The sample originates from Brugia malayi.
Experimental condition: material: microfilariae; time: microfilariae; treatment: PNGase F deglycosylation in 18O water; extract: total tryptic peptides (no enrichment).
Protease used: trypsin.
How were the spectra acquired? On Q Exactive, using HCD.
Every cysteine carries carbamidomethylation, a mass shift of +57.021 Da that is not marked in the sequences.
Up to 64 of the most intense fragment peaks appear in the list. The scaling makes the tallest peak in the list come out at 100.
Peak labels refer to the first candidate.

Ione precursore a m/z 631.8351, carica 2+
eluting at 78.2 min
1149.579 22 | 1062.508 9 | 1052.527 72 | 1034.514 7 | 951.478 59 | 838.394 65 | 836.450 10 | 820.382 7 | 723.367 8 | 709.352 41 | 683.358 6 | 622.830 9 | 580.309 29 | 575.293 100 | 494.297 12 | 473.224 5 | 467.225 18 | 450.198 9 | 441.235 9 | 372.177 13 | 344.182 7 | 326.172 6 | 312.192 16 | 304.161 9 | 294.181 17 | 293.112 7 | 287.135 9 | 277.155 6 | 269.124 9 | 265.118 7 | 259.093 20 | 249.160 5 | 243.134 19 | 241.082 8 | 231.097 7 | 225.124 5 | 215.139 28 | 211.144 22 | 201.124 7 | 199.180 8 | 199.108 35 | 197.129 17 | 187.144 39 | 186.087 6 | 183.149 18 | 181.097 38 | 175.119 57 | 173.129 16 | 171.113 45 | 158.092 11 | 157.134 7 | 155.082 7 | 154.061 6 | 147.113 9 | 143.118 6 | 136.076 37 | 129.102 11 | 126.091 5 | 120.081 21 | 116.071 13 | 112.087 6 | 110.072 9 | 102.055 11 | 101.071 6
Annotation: E immonium (102.055), R-NH3 immonium (112.087), Y immonium (136.076), y1-NH3 (158.092), internal-PT-CO (171.113), y1 (175.119), internal-PT-H2O (181.097), a2 (183.149), internal-TL-CO (187.144), internal-TL-H2O (197.129), internal-PT (199.108), b2 (211.144), internal-TL (215.139), internal-LE-H2O (225.124), internal-EE-CO (231.097), internal-EE-H2O (241.082), internal-LE (243.134), internal-IY-CO (249.160), internal-EE (259.093), internal-YE-CO (265.118), internal-IY (277.155), y2-NH3 (287.135), internal-YE (293.112), b3-H2O (294.181), y2 (304.161), b3 (312.192), internal-TLE-H2O (326.172), internal-TLE (344.182), internal-LEE (372.177), internal-PTLE (441.235), y3-NH3 (450.198), y3 (467.225), internal-TLEE (473.224), y9^2+ (575.293), y4 (580.309), prec-H2O^2+ (622.830), b6 (683.358), y5 (709.352), y6-H2O (820.382), y6 (838.394), y7 (951.478), y8-H2O (1034.514), y8 (1052.527), y9 (1149.579)
Plausible peptides:
- IPTLEEIYER (firm, 99%)
Modifications: none
Molecular formula: C57H91N13O19
Theoretical neutral mass: 1261.6554 Da
Precursor mass error: +0.2 ppm
Share of listed intensity explained: 84%
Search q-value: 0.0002
Measured neutral mass: 1261.656 Da
Residues whose order the peaks leave open: none